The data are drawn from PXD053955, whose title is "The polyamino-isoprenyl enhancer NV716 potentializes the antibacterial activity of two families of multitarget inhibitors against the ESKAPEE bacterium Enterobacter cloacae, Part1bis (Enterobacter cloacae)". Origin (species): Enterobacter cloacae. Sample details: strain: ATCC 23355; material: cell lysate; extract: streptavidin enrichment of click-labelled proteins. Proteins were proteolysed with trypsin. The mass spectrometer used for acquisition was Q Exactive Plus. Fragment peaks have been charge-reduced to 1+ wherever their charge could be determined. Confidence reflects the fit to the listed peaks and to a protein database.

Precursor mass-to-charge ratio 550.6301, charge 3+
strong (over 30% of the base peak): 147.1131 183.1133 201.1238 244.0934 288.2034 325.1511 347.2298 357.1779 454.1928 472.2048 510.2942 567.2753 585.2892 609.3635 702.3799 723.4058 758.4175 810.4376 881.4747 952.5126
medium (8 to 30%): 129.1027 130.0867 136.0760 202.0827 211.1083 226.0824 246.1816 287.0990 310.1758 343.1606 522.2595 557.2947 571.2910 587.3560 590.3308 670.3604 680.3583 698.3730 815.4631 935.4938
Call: EVNELIAASNVYTVK (near certain, 98%)
Modified residues: none; Elemental formula: C73H120N18O25; Calculated mass: 1648.8672 Da; Matched intensity: 81%; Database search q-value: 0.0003; Measured neutral mass: 1648.868 Da
What each peak is:
y1-18: 129.1027
y1-17: 130.0867
imm(Y): 136.0760
y1: 147.1131
a2: 201.1238
internal SN: 202.0827
b2-18: 211.1083
internal NE-18: 226.0824
internal NE: 244.0934
y2: 246.1816
b3-18: 325.1511
b3: 343.1606
y3: 347.2298
internal NEL: 357.1779
b4-18: 454.1928
b4: 472.2048
y4: 510.2942
a5: 557.2947
b5-18: 567.2753
b5: 585.2892
y5: 609.3635
b6-18: 680.3583
b6: 698.3730
y13-18^2+: 702.3799
y6: 723.4058
y7: 810.4376
y8: 881.4747
y9-17: 935.4938
y9: 952.5126